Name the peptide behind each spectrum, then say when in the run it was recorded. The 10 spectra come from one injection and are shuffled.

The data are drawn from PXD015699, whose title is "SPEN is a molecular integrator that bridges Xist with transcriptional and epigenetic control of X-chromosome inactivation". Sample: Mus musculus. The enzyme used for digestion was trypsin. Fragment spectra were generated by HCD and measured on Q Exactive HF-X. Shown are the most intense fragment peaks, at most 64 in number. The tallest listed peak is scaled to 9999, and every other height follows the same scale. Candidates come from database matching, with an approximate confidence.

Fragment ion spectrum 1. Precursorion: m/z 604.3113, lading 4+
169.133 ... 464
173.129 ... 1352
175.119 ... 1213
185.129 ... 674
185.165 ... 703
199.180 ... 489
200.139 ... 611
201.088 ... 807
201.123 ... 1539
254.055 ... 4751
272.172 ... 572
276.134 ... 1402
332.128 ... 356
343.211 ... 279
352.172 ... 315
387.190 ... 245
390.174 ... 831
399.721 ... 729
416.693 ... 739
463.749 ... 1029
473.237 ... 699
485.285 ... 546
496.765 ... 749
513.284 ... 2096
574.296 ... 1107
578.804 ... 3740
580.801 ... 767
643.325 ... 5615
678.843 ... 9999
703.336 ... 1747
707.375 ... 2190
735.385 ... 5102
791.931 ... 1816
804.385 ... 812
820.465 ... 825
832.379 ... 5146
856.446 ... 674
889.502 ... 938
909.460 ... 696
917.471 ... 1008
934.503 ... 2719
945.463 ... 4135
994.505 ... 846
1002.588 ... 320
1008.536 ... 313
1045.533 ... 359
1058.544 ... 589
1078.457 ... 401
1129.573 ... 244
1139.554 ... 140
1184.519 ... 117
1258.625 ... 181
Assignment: TRTSQEELLAEMVQGQNRAPR
Probability: 99%
Peaks accounted for: 175.119 = y1, 185.129 = internal LA, 201.088 = internal AE, 272.172 = y2, 332.128 = internal AEM, 343.211 = y3, 352.172 = b6++, 399.721 = y7++, 416.693 = b7++, 463.749 = y8++, 473.237 = b8++, 513.284 = y9++, 574.296 = b5, 578.804 = y10++, 643.325 = y11++, 678.843 = y12++, 703.336 = b6, 735.385 = y13++, 791.931 = y14++, 804.385 = a7, 832.379 = b7, 856.446 = y15++, 909.460 = y8-NH3, 917.471 = a8, 945.463 = b8, 1008.536 = y9-NH3, 1058.544 = b9, 1258.625 = b11
RT: 53.5 min

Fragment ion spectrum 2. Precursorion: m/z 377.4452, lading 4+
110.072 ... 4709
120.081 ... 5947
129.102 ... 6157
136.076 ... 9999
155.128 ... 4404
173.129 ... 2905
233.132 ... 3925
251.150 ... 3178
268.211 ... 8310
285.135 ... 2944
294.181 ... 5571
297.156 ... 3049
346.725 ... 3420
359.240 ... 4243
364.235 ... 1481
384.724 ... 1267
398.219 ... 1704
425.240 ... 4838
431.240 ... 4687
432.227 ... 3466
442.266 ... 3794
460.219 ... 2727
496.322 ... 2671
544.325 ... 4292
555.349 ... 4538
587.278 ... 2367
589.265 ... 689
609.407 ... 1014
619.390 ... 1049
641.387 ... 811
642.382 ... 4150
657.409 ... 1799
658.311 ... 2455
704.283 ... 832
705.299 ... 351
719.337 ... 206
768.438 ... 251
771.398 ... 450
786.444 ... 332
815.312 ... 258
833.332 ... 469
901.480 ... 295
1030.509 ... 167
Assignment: QKGYEDEILHFK
Probability: 99%
Peaks accounted for: 110.072 = Imm-H, 120.081 = Imm-F, 129.102 = y1-H2O, 136.076 = Imm-Y, 294.181 = y2, 297.156 = b3-NH3, 364.235 = internal ILH, 384.724 = y6-H2O++, 398.219 = internal LHF, 431.240 = y3, 460.219 = b4-NH3, 544.325 = y4, 589.265 = b5-NH3, 657.409 = y5, 704.283 = b6-NH3, 768.438 = y6-H2O, 786.444 = y6, 833.332 = b7-NH3, 901.480 = y7
RT: 46.6 min

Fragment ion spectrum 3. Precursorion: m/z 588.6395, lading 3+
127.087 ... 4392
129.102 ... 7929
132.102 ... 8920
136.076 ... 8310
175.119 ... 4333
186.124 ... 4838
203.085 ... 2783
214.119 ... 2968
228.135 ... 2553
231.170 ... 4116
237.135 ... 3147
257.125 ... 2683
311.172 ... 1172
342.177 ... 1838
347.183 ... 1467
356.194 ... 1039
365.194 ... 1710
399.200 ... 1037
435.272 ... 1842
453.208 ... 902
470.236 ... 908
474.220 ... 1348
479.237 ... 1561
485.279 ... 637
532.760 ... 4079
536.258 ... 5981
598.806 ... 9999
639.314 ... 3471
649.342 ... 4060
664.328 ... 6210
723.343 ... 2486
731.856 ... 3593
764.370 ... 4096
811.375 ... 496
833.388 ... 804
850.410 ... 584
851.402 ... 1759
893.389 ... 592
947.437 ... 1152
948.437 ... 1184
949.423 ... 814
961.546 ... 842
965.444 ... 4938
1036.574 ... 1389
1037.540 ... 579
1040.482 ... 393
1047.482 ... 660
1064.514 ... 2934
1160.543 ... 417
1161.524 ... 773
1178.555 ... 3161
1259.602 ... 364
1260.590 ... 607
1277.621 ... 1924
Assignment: HVQNGLDSNVNVQGAVL
Probability: 99%
Peaks accounted for: 132.102 = y1, 186.124 = internal NV-CO, 214.119 = internal NV, 228.135 = internal VQ, 231.170 = y2, 237.135 = b2, 257.125 = internal QGA, 342.177 = internal VQN, 347.183 = b3-H2O, 356.194 = internal VQGA, 365.194 = b3, 399.200 = internal VQNG, 474.220 = b9-H2O++, 479.237 = b4, 532.760 = b10++, 536.258 = b5, 639.314 = b12++, 649.342 = b6, 723.343 = b14-NH3++, 731.856 = b14++, 764.370 = b7, 833.388 = b8-H2O, 851.402 = b8, 947.437 = b9-H2O, 948.437 = b9-H2O M+1, 965.444 = b9, 1047.482 = b10-NH3, 1064.514 = b10, 1160.543 = b11-H2O, 1161.524 = b11-NH3, 1178.555 = b11, 1260.590 = b12-NH3, 1277.621 = b12
RT: 59.4 min

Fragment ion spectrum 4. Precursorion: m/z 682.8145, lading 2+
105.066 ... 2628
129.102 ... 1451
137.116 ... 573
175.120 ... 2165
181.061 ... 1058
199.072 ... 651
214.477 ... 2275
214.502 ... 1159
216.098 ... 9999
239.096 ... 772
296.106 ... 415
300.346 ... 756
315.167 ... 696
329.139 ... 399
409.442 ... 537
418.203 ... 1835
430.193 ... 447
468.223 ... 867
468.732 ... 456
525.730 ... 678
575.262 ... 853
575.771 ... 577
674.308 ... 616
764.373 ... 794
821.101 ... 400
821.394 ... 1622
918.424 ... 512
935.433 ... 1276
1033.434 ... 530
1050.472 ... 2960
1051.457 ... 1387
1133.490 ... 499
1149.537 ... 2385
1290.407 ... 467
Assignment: SQVDNGSMKGGER
Probability: 99%
Peaks accounted for: 175.120 = y1, 199.072 = b2-NH3, 216.098 = b2, 315.167 = b3, 418.203 = y4, 430.193 = b4, 468.223 = y9++, 525.730 = y10++, 674.308 = p-NH3++, 764.373 = y7, 821.394 = y8, 935.433 = y9, 1033.434 = y10-NH3, 1050.472 = y10, 1149.537 = y11
RT: 18.0 min

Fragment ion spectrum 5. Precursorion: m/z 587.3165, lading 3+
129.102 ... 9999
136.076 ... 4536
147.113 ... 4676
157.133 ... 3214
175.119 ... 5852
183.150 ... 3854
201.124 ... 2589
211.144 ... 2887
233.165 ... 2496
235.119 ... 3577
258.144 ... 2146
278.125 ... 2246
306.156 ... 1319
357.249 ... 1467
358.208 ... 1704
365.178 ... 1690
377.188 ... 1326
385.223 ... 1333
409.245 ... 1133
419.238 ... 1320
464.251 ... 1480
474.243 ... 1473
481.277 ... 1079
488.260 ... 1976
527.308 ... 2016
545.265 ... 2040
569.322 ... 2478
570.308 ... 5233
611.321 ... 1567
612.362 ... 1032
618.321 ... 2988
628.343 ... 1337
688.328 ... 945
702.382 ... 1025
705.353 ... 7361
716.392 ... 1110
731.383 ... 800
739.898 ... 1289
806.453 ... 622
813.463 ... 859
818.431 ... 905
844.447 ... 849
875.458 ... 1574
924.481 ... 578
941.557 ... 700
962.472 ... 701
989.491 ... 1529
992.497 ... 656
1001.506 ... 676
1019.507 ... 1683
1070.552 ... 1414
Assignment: NGPLVFIGSGLSSQQQK
Probability: 99%
Peaks accounted for: 129.102 = y1-H2O, 147.113 = y1, 258.144 = y2-NH3, 365.178 = b4-NH3, 464.251 = b5-NH3, 481.277 = b5, 611.321 = b6-NH3, 618.321 = y5, 628.343 = b6, 688.328 = y6-NH3, 705.353 = y6, 818.431 = y7, 875.458 = y8, 1001.506 = y10-H2O, 1019.507 = y10
RT: 66.9 min

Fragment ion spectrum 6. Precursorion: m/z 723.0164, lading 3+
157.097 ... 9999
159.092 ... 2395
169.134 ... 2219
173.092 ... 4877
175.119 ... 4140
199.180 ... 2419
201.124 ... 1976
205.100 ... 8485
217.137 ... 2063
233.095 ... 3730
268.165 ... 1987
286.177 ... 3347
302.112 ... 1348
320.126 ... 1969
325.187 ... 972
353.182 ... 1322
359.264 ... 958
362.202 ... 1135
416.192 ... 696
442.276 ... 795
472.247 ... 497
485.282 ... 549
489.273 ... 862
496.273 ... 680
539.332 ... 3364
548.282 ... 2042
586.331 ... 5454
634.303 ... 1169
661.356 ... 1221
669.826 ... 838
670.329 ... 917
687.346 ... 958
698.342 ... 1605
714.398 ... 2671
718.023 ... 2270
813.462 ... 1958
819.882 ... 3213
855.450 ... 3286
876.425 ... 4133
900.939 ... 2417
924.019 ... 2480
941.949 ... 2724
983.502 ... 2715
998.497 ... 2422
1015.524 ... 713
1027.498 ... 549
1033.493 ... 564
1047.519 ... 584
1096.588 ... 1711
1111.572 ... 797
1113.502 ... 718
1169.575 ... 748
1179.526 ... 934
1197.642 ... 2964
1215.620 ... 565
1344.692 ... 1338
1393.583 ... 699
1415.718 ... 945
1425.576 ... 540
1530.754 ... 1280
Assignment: TMSMSVDAFTIQGHLWQSK
Probability: 99%
Peaks accounted for: 159.092 = Imm-W, 173.092 = y3-NH3++, 205.100 = a2, 233.095 = b2, 302.112 = b3-H2O, 320.126 = b3, 362.202 = y3, 548.282 = y4, 661.356 = y5, 855.450 = y7, 983.502 = y8, 1033.493 = y18++, 1096.588 = y9, 1197.642 = y10, 1344.692 = y11, 1415.718 = y12, 1530.754 = y13
RT: 74.3 min

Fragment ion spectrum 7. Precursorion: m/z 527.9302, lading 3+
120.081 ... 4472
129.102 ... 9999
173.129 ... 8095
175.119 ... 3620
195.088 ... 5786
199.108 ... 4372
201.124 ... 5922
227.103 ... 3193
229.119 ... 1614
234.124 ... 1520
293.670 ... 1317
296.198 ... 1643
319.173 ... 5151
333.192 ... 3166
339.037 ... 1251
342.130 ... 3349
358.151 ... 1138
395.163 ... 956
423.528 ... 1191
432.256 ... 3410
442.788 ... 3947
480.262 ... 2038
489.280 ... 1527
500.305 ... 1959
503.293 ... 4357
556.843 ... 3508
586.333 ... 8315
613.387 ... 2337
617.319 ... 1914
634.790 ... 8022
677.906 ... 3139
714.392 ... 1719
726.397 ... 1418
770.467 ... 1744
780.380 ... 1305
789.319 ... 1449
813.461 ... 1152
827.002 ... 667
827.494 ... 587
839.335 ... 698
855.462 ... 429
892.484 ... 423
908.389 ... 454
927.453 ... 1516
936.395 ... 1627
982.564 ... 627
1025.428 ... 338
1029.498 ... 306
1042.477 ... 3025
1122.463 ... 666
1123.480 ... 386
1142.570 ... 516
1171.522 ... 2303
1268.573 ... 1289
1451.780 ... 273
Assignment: LSLPEDFYHFWK
Probability: 99%
Peaks accounted for: 120.081 = Imm-F, 129.102 = y1-H2O, 173.129 = a2, 201.124 = b2, 296.198 = b3-H2O, 333.192 = y2, 342.130 = internal PED, 423.528 = y9+++, 480.262 = y3, 617.319 = y4, 634.790 = y9++, 780.380 = y5, 789.319 = internal PEDFYH, 927.453 = y6, 1042.477 = y7, 1171.522 = y8, 1268.573 = y9
RT: 81.7 min

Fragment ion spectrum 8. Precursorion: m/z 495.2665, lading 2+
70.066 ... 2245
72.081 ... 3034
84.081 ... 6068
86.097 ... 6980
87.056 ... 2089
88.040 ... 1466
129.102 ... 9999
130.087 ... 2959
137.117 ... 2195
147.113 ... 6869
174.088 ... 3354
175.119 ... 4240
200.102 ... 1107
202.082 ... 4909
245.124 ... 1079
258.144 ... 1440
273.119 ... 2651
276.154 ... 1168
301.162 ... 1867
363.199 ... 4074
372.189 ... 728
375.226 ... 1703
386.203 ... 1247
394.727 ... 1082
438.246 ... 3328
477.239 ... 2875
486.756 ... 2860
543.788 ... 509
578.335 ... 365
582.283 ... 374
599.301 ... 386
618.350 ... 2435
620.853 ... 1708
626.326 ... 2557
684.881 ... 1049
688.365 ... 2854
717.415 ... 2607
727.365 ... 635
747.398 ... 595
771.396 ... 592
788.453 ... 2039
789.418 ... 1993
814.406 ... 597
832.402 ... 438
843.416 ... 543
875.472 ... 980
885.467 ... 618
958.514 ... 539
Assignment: NSAVKDVEK
Probability: 99%
Peaks accounted for: 72.081 = Imm-V, 84.081 = Imm-K-NH3, 87.056 = a1, 88.040 = Imm-D, 129.102 = y1-H2O, 130.087 = y1-NH3, 147.113 = y1, 174.088 = a2, 202.082 = b2, 245.124 = a3, 258.144 = y2-H2O, 273.119 = b3, 276.154 = y2, 301.162 = y5-NH3++, 372.189 = b4, 375.226 = y3, 394.727 = y7++, 438.246 = y8++, 486.756 = p-NH3++, 618.350 = y5, 717.415 = y6, 788.453 = y7, 843.416 = b8, 875.472 = y8
RT: 18.2 min

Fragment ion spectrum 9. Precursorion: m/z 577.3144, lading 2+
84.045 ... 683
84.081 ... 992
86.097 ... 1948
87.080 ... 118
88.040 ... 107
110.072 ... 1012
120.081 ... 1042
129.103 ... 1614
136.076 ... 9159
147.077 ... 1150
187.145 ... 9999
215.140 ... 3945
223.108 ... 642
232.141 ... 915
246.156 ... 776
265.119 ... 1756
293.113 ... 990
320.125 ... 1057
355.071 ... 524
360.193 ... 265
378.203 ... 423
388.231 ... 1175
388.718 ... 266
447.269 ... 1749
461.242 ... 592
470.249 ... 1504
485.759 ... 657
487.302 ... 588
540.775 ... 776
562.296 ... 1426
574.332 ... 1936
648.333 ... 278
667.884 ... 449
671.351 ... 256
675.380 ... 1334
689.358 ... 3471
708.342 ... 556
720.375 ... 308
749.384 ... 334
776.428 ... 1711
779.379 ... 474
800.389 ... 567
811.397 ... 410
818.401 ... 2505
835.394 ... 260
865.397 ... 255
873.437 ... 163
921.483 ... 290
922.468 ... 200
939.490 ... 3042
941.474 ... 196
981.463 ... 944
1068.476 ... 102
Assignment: TIYTIDGSRK
Probability: 99%
Peaks accounted for: 84.081 = Imm-K-NH3, 86.097 = Imm-L/I, 88.040 = Imm-D, 129.103 = y1-H2O, 136.076 = Imm-Y, 187.145 = a2, 215.140 = b2, 265.119 = internal YT, 360.193 = b3-H2O, 378.203 = b3, 388.718 = y7++, 447.269 = y4, 461.242 = b4-H2O, 470.249 = y8++, 562.296 = y5, 675.380 = y6, 689.358 = b6-H2O, 776.428 = y7, 921.483 = y8-H2O, 922.468 = y8-NH3, 939.490 = y8
RT: 30.2 min

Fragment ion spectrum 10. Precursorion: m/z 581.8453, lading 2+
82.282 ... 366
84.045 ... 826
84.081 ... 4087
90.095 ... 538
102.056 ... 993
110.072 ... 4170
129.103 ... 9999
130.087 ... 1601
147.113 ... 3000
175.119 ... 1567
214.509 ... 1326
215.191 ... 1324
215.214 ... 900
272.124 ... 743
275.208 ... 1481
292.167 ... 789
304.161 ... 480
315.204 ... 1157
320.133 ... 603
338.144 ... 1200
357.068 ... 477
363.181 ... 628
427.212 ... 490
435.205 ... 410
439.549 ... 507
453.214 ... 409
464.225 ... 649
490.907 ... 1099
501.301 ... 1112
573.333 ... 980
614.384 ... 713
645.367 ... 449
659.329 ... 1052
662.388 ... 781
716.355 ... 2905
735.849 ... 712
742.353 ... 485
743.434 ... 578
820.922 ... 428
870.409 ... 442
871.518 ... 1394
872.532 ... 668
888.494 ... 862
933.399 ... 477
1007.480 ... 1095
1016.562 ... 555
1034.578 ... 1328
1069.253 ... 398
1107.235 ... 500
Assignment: KYKELPEKK
Probability: 99%
Peaks accounted for: 84.045 = Imm-E-H2O, 84.081 = Imm-K-NH3, 102.056 = Imm-E, 129.103 = y1-H2O, 130.087 = y1-NH3, 147.113 = y1, 275.208 = y2, 292.167 = b2, 501.301 = y4, 573.333 = p-NH3++, 614.384 = y5, 645.367 = b5-NH3, 662.388 = b5, 743.434 = y6, 871.518 = y7, 888.494 = b7, 1016.562 = b8, 1034.578 = y8
RT: 17.9 min